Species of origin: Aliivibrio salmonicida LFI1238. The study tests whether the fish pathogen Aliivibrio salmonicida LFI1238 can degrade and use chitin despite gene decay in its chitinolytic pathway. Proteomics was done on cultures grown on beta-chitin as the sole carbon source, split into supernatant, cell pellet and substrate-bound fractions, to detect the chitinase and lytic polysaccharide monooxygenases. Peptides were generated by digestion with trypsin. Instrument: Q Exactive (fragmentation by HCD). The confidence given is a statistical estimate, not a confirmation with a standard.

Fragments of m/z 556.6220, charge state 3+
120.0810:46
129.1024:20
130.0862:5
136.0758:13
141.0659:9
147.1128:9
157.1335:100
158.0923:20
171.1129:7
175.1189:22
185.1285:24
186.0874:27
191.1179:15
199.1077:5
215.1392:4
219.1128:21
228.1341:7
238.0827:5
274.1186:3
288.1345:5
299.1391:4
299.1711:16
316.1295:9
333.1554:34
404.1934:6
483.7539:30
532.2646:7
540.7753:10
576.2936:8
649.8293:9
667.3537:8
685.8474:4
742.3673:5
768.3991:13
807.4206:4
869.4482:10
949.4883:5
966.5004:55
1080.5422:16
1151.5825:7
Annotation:
120.0810  imm(F)
136.0758  imm(Y)
157.1335  a2+
158.0923  y1-NH3+
171.1129  int. PT-CO
175.1189  y1+
185.1285  b2+
186.0874  int. NA
191.1179  int. AF-CO
199.1077  int. PT
219.1128  int. AF
228.1341  int. IN
299.1711  b3+
333.1554  int. NAF
404.1934  int. NAFA
483.7539  y8++
532.2646  y9-NH3++
540.7753  y9++
576.2936  y10++
649.8293  y11++
667.3537  y5+
742.3673  y13++
768.3991  y6+
869.4482  y7+
966.5004  y8+
1080.5422  y9+
1151.5825  y10+
Candidate sequences:
- AINAFANPTTNSYKR (prob. 99%)
Elemental formula: C73H114N22O23
Calculated mass: 1666.8427 Da
Error: +0.9 ppm
Bonds covered: 10 of 14
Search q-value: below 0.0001
Protein match: Glutamine synthetase (glnA, B6EGQ9)
Residues: 308-322
Order not fixed by the main ion series: A1-I2, N11-K14